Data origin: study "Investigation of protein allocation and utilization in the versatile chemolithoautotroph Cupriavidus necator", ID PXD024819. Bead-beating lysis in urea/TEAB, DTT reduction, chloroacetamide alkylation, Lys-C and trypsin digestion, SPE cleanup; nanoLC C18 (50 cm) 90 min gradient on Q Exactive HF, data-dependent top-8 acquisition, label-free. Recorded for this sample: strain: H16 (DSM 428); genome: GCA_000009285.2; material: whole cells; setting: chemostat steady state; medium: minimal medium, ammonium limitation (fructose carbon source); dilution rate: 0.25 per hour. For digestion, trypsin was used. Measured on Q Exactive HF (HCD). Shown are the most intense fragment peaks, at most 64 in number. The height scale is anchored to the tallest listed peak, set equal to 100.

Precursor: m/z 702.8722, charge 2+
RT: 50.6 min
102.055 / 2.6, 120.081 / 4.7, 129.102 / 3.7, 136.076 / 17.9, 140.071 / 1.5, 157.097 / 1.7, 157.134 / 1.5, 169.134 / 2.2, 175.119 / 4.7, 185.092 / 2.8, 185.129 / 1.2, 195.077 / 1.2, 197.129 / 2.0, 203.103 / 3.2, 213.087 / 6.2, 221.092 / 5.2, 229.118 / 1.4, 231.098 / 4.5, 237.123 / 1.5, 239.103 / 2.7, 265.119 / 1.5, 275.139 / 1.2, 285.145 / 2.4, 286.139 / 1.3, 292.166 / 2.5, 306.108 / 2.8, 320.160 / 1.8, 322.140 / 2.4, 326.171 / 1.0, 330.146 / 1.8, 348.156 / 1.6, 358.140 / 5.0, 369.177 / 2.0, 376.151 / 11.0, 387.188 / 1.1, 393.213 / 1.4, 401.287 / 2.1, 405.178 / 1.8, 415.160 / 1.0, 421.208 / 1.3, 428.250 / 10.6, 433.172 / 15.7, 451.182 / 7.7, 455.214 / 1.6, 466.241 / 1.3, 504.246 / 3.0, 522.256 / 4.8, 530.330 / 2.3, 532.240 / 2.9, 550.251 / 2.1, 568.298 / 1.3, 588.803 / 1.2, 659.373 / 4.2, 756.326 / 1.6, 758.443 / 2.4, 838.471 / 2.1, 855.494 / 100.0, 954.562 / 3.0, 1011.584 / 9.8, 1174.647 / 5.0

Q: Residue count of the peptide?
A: Residues: 12.

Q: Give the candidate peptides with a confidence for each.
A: ETYGVPVEEILR (0.99)

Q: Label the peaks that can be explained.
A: 175.119 (y1), 401.287 (y3), 530.330 (y4), 659.373 (y5), 758.443 (y6), 855.494 (y7), 428.250 (y7^2), 954.562 (y8), 1011.584 (y9), 1174.647 (y10), 231.098 (b2), 451.182 (b4), 550.251 (b5), 838.471 (y7-17), 213.087 (b2-18), 376.151 (b3-18), 433.172 (b4-18), 532.240 (b5-18), 102.055 (a1), 203.103 (a2), 522.256 (a5), 129.102 (int GV-28), 157.097 (int GV), 169.134 (int VP-28), 197.129 (int VP), 221.092 (int YG), 229.118 (int VE), 237.123 (int TY-28), 265.119 (int TY), 320.160 (int YGV), 322.140 (int TYG), 326.171 (int PVE), 421.208 (int TYGV), 455.214 (int PVEE), 568.298 (int PVEEI), 136.076 (imm. Y)

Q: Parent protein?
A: Fructose-bisphosphate aldolase, chromosomal (cbbAC, Q59100), residues 254 to 265 (not unique: other genes encoding it, 1).

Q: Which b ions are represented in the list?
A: b2, b4 and b5.

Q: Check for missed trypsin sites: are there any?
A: There are none.